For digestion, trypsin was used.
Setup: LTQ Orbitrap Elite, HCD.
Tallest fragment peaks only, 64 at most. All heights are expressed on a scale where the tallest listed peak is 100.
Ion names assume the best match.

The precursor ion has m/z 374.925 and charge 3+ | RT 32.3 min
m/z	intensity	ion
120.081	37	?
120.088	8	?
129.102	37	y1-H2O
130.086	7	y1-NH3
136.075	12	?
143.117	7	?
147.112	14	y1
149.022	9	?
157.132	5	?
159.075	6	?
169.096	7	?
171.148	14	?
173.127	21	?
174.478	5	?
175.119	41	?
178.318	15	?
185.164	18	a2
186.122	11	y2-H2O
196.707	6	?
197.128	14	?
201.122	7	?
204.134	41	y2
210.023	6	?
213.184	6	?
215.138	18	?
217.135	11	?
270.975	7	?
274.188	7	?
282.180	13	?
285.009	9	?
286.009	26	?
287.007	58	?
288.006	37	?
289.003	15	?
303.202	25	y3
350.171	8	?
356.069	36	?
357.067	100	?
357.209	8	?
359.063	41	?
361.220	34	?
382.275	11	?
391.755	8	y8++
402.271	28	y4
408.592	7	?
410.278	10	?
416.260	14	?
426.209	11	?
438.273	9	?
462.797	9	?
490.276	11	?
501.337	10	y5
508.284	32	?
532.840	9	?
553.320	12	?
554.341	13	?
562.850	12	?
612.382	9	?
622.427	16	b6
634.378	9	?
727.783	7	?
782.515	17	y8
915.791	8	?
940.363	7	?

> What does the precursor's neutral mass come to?
Take the m/z, subtract 1.00728, multiply what remains by 3, and you get 1121.753 Da.

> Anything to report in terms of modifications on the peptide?
No, none.

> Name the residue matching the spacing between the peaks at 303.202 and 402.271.
The residue matching the gap of 99.069 is valine (V), residue mass 99.068.

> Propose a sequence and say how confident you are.
VIKPALVVVGK (confidence 99%)

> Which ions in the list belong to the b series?
b6.

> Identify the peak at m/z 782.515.
m/z 782.515 = y8; the last 8 residues (PALVVVGK), charge 1+.